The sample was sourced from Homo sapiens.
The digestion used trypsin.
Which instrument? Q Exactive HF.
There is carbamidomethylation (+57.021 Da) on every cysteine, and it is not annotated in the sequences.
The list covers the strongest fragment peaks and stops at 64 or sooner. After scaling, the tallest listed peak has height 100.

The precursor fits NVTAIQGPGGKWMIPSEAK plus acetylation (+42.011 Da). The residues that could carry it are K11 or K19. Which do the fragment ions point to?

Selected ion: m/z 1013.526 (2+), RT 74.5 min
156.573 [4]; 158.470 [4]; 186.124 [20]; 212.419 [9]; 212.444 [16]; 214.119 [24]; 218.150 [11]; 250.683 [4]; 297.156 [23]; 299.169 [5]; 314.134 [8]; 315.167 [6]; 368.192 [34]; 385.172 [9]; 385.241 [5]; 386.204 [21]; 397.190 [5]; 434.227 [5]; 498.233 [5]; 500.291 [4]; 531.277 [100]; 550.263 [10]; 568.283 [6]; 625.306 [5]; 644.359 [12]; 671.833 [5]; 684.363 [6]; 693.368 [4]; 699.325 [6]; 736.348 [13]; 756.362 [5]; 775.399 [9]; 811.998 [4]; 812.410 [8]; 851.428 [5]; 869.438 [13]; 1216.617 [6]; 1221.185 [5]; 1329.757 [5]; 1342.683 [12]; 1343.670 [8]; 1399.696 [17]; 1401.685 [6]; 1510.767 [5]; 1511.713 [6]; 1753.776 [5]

Localization to K11 is in line with y2 at 218.150, y5 at 531.277 and y6 at 644.359; localization to K19 is not. The modification is placed on K11, which gives NVTAIQGPGGK[Acetyl]WMIPSEAK.

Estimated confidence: 99%
Fragment annotation: a2 at 186.12; b2 at 214.12; y2 at 218.15; b3-H2O at 297.16; int. IQG at 299.17; int. PSE at 314.13; b3 at 315.17; b4-H2O at 368.19; int. PSEA at 385.17; int. VTAI at 385.24; b4 at 386.20; y4 at 434.23; y5 at 531.28; int. PGGK[Acetyl]W at 568.28; y6 at 644.36; y12++ at 671.83; b7 at 684.36; int. PGGK[Acetyl]WM at 699.33; y7 at 775.40; y15-NH3++ at 812.41; y12 at 1342.68; y13 at 1399.70